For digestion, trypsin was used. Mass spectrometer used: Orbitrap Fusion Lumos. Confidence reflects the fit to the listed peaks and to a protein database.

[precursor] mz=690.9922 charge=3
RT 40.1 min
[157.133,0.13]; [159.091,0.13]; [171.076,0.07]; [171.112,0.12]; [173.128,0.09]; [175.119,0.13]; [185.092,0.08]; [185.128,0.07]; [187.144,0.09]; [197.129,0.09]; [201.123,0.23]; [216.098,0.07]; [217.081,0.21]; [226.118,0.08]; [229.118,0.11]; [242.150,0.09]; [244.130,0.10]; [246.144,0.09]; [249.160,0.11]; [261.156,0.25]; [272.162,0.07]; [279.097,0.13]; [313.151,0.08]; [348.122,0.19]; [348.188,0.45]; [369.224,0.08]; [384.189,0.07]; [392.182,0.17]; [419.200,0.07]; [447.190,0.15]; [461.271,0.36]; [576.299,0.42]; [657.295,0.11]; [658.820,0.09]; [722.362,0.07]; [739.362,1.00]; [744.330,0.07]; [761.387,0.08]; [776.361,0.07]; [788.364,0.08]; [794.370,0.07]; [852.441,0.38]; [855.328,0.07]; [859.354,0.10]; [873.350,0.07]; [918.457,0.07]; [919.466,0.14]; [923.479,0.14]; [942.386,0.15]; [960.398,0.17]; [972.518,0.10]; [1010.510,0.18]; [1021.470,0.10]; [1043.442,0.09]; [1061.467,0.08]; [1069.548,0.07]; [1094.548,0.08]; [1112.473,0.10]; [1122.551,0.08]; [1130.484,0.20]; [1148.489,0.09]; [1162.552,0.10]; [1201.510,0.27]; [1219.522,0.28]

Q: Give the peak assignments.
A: 261.156 -> y2, 348.188 -> y3, 461.271 -> y4, 576.299 -> y5, 739.362 -> y6, 852.441 -> y7, 923.479 -> y8, 1010.510 -> y9, 776.361 -> y14++, 171.112 -> b2, 657.295 -> b6, 744.330 -> b7, 859.354 -> b8, 960.398 -> b9, 1061.467 -> b10, 1148.489 -> b11, 1219.522 -> b12, 244.130 -> y2-NH3, 1094.548 -> y10-NH3, 942.386 -> b9-H2O, 1043.442 -> b10-H2O, 1130.484 -> b11-H2O, 1201.510 -> b12-H2O, 157.133 -> internal-AI-CO, 173.128 -> internal-IS-CO, 185.128 -> internal-AI, 201.123 -> internal-IS, 217.081 -> internal-DT, 229.118 -> internal-DI, 272.162 -> internal-SAI, 279.097 -> internal-YD, 392.182 -> internal-IYD

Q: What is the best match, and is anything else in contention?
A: GLYGEHSDTTSAIYDISNK (secure)